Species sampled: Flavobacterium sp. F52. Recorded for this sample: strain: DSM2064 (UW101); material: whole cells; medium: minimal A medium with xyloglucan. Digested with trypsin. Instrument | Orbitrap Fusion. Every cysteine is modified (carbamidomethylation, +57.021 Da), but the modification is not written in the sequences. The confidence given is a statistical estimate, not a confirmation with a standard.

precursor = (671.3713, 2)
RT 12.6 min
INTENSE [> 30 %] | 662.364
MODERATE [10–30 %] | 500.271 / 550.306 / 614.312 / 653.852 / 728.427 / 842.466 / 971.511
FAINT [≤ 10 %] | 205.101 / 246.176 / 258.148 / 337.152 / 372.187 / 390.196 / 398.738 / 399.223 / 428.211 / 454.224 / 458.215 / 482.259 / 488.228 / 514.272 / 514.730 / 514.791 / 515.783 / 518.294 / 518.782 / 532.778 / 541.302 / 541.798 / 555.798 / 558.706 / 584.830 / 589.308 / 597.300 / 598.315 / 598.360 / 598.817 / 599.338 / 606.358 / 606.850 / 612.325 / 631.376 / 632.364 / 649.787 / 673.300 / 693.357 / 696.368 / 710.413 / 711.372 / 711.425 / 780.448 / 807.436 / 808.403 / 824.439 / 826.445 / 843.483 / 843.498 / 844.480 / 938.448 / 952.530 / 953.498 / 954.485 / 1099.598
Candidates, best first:
1) ELKENPLKNEK: 0.99
Modifications: none | Elemental formula: C58H100N16O20 | Monoisotopic mass: 1340.7300 Da | Bond coverage: 9 of 10 | Neutral mass: 1340.728 Da | Stretches of unproven order: N9-E10
Peak identities: precursor-H2O 2+ (662.36), y6 (728.43), y9 2+ (550.31), y8 (971.51), y7 (842.47), b5 (614.31), b4 (500.27), y10 2+ (606.85), b10 2+ isotope (598.82), b10 2+ (598.32), y3 (390.20), b4-H2O (482.26), y9-NH3 2+ (541.80), y4 (518.29), b10-H2O 2+ (589.31), y8-H2O (953.50), y5 (631.38), internal ENPL (454.22), y2-H2O (258.15), b7 (824.44), y9 (1099.60), b7-NH3 (807.44), y9-H2O 2+ (541.30), b8 (952.53), y8-NH3 (954.49), y6-H2O (710.41), b6 (711.37), b6-H2O (693.36), y3-H2O (372.19)